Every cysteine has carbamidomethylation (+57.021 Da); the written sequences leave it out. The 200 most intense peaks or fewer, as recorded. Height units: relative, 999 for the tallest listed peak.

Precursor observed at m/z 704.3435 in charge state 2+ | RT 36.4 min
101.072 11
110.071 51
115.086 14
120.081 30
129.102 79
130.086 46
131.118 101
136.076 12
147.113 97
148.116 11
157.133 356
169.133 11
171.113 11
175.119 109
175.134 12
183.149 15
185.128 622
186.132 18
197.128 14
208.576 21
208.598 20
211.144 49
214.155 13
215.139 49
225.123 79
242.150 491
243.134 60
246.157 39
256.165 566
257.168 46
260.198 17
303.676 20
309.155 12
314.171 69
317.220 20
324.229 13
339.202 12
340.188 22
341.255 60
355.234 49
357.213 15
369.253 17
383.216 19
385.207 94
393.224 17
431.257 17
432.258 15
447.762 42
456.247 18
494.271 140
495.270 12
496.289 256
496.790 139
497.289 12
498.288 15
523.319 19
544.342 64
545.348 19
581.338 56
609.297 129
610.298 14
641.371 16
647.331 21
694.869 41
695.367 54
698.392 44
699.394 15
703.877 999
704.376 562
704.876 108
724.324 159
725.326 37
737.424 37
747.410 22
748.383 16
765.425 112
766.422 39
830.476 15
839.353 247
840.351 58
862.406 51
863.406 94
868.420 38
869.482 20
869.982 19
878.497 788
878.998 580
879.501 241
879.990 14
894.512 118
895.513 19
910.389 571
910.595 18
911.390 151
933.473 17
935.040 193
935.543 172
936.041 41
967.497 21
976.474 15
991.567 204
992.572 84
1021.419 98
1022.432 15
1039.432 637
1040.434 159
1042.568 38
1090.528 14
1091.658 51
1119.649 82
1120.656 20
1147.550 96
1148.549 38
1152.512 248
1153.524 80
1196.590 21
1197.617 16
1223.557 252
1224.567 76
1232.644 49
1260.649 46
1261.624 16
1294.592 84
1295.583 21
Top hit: IAALETDDDAFAR, probability 0.99
Modifications: none
Elemental formula: C60H94N16O23
Calculated mass: 1406.6678 Da
Precursor error: +3.3 ppm
Matched intensity: 36%
Bond coverage: 8 of 12
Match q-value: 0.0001
Neutral mass: 1406.672 Da
Peak labels:
1039.432	y9
185.128	b2
910.389	y8
256.165	b3
157.133	a2
1223.557	y11
1152.512	y10
1040.434	y9 isotope
911.390	y8 isotope
175.119	y1
1021.419	y9-H2O
385.207	int(AALE)
1294.592	y12
1153.524	y10 isotope
225.123	int(LE-H2O)
1224.567	y11 isotope
314.171	int(ALE)
243.134	int(LE)
341.255	a4
215.139	int(LE-CO)
257.168	b3 isotope
246.157	y2
120.081	F immonium
186.132	b2 isotope
393.224	y3
369.253	b4
498.288	b5

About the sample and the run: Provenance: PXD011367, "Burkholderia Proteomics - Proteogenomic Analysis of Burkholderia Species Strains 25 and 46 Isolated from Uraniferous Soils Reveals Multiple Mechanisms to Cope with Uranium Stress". Sample from Burkholderia sp. H5.7(2011). Recorded for this sample: strain: SRS-46; genome: SAMN08567954; material: cells; treatment: uranyl nitrate; dose: 1000 µM uranium; time: 1 day; medium: 4 M medium with 0.04% yeast extract. Proteolysis: trypsin. Data were collected on Q Exactive.